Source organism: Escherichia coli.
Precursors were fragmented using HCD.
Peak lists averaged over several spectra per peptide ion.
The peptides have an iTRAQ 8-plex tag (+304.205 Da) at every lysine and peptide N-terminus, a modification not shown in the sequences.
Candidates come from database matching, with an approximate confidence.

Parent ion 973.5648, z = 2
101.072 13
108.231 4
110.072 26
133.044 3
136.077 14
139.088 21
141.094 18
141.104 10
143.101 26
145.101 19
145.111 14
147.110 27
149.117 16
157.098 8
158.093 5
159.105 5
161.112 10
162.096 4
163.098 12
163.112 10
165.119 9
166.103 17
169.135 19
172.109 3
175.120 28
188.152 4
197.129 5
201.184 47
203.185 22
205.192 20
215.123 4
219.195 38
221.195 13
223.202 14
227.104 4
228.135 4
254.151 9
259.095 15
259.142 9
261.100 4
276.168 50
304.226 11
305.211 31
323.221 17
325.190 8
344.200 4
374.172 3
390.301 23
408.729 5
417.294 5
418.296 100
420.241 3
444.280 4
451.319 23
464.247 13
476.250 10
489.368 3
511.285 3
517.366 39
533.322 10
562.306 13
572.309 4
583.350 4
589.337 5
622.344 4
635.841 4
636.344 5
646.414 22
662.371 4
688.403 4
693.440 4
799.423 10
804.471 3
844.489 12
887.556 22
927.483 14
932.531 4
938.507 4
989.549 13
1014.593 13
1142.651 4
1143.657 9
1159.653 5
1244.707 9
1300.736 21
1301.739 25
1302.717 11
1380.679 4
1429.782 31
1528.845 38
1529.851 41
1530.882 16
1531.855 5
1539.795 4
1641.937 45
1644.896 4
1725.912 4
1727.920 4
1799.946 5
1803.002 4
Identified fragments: imm(Q) = 101.072; y1-NH3 = 158.093; y1 = 175.120; int GIG = 228.135; y2-NH3 = 259.142; y2 = 276.168; whole tag = 305.211; a1 = 390.301; b1 = 418.296; y4 = 476.250; a2 = 489.368; b2 = 517.366; y5-NH3 = 572.309; y5 = 589.337; y12 2+ = 622.344; b3 = 646.414; y6 = 688.403; b5 = 804.471; y8 = 844.489; b6 = 932.531; b7 = 989.549; y10 = 1014.593; y11 = 1142.651; b9 = 1159.653; y13 = 1300.736; y13 13C = 1301.739; y14 = 1429.782; y15 = 1528.845; y15 13C = 1529.851
Proposed sequence: LVEGTQGIGVVLAETR
Confidence in the match: almost certain
Mods: only the fixed ones; Chemical formula: C78[13C]7H148N23[15N]O27; Matched intensity: 41%; Source protein: Ribosomal protein bS6--L-glutamate ligase (rimK, P0C0U4)